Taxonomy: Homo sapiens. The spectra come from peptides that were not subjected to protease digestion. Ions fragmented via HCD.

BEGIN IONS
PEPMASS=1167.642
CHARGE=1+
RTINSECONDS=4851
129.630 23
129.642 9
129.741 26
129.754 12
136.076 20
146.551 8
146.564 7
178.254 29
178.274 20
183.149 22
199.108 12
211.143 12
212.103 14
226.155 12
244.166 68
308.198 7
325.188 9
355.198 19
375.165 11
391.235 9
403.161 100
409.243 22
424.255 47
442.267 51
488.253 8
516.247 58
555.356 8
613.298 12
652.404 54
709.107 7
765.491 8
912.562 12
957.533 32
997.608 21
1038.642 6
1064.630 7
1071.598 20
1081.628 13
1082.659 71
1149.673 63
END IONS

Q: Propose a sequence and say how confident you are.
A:
- (-17.03)-QQYLPLPTPK	very strong, 99%

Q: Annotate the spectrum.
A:
244.166	y2
442.267	y4
555.356	y5
652.404	y6
765.491	y7
403.161	b3
516.247	b4
613.298	b5
226.155	y2-H2O
424.255	y4-H2O
212.103	a2
375.165	a3
488.253	a4
183.149	LP-CO internal
199.108	PT internal
211.143	LP internal
308.198	PLP internal
409.243	PLPT internal
136.076	immonium Y

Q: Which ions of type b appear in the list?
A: b3, b4 and b5.

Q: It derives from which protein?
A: Heat shock 70 kDa protein 13 (HSPA13, P48723), residues 23 to 32.